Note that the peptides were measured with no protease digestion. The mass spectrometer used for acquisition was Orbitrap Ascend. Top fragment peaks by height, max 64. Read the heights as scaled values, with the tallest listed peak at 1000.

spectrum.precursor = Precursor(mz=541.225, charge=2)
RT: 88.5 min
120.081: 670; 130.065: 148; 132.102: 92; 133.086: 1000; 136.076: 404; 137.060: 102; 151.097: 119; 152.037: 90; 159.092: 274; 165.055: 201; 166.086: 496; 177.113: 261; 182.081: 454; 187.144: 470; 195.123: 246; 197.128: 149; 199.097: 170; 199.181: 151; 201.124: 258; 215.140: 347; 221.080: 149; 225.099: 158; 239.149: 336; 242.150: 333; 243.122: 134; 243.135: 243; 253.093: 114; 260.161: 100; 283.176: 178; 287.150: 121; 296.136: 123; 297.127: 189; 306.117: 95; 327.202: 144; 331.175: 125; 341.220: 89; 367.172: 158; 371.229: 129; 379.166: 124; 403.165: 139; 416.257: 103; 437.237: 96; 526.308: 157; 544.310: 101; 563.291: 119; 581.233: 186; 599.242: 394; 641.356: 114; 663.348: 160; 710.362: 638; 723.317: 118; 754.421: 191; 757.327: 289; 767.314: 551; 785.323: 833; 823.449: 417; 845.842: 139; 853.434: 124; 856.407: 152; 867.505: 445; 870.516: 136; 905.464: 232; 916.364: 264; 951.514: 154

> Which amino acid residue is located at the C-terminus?
Phenylalanine, i.e. F.

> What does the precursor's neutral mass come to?
Applying (m/z − 1.00728) × 2 yields 1080.435 Da.

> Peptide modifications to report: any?
None to report.

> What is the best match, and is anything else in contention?
SHASDTWMF
Match confidence: firm

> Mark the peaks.
785.323: b7; 120.081: immonium F; 767.314: b7-H2O; 166.086: y1; 599.242: b6; 757.327: a7; 159.092: immonium W; 916.364: b8; 297.127: y2; 581.233: b6-H2O; 225.099: b2; 403.165: DTW internal; 296.136: b3

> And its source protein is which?
Activated CDC42 kinase 1 (TNK2, Q07912), residues 308 to 316.

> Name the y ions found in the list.
y1 and y2.